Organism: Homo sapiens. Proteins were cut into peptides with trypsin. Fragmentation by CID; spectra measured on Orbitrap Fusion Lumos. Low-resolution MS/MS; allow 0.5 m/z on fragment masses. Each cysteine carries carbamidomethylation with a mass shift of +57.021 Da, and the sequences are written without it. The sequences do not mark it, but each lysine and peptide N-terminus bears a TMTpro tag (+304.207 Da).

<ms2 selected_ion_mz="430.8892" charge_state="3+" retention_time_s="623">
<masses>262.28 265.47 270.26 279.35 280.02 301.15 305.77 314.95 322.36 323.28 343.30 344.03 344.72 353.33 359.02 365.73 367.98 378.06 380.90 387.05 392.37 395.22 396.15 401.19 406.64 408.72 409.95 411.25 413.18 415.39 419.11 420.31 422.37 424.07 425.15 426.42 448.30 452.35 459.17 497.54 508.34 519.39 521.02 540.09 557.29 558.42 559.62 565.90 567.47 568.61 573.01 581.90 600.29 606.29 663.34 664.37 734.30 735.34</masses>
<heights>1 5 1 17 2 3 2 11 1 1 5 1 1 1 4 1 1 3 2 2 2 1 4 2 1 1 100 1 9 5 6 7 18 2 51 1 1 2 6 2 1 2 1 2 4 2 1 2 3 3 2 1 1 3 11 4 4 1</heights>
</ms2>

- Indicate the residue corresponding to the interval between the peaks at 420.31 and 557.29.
  Delta = 136.98; match: histidine (H) (residue mass 137.06).

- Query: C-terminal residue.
  R = arginine.

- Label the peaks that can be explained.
  279.35 = b2^2+ | 314.95 = b3^2+ | 343.30 = b4^2+ | 413.18 = b6-H2O^2+ | 420.31 = b1 | 422.37 = b6^2+ | 425.15 = p-H2O^3+ | 519.39 = y4 | 557.29 = b2 | 558.42 = b2 13C | 606.29 = y5 | 663.34 = y6 | 664.37 = y6 13C | 734.30 = y7 | 735.34 = y7 13C

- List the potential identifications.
  DHAGSACLR
Estimated confidence: high, 99%

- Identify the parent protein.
  DNA-directed RNA polymerase III subunit RPC1 (POLR3A, O14802), residues 761 to 769.

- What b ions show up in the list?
  b1, b2, b3, b4 and b6.